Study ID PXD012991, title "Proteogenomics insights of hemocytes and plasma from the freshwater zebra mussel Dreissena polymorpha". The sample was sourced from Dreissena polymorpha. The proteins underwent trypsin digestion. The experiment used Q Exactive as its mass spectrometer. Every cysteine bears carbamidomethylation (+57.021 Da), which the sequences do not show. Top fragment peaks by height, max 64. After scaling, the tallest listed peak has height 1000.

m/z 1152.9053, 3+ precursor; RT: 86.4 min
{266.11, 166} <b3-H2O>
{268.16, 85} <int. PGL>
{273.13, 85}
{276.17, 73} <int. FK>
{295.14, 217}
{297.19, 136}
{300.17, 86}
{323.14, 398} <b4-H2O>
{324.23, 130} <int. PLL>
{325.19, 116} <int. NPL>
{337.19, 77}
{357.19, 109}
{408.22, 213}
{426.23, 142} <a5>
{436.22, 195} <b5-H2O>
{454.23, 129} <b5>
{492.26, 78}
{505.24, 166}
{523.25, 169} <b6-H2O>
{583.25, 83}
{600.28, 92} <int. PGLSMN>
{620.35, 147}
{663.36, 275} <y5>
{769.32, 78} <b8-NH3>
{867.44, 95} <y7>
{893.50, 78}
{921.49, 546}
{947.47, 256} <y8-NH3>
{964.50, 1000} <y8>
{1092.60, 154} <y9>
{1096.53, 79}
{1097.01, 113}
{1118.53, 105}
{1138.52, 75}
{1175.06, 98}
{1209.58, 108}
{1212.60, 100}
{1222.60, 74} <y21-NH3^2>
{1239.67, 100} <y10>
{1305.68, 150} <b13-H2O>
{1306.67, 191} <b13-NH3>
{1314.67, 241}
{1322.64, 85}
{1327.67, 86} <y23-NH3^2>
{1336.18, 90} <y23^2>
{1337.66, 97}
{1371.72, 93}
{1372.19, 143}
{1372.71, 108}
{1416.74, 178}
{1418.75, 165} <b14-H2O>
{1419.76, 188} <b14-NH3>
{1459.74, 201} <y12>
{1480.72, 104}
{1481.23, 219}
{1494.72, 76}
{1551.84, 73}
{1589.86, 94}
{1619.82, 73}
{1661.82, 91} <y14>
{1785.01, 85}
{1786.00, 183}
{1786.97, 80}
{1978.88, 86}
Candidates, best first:
- EGPGLSMNPLLLTLEDDSDGYFKPGFPYK[+43.0058]GR | 40%
- other | 60%
Precursor neutral mass: 3455.694 Da